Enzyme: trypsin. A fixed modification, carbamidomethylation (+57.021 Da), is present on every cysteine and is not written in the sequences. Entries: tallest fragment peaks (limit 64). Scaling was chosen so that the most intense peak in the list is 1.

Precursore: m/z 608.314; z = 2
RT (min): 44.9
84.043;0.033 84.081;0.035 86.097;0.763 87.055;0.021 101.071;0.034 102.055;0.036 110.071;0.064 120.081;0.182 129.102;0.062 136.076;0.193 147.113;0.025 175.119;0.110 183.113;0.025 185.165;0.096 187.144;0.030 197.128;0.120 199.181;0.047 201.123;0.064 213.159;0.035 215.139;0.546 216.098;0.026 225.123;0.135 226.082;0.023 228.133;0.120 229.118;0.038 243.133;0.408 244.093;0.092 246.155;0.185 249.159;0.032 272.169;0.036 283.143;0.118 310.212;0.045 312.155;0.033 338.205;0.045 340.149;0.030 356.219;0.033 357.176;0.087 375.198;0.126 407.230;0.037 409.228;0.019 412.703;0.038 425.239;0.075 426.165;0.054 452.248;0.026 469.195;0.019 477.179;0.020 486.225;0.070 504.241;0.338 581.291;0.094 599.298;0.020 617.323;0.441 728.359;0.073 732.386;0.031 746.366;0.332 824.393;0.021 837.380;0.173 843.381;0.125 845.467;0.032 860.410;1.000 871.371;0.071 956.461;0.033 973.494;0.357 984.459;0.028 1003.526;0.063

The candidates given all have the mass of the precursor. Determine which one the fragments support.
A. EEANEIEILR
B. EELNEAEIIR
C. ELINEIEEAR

C
Count the b and y ions that match: 1 for A, 2 for B and 11 for C.

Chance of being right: 0.99
Peak assignments: imm(E-H2O) = 84.043 | imm(L/I) = 86.097 | imm(N) = 87.055 | a1 = 102.055 | y1 = 175.119 | a2 = 215.139 | int NE-CO = 216.098 | b2-H2O = 225.123 | int NE-H2O = 226.082 | int IN = 228.133 | b2 = 243.133 | int NE = 244.093 | y2 = 246.155 | b3-H2O = 338.205 | b3 = 356.219 | int INE = 357.176 | y3 = 375.198 | b4-H2O = 452.248 | y4-H2O = 486.225 | y4 = 504.241 | b5-H2O = 581.291 | b5 = 599.298 | y5 = 617.323 | y6-H2O = 728.359 | y6 = 746.366 | y7-NH3 = 843.381 | y7 = 860.410 | y8-NH3 = 956.461 | y8 = 973.494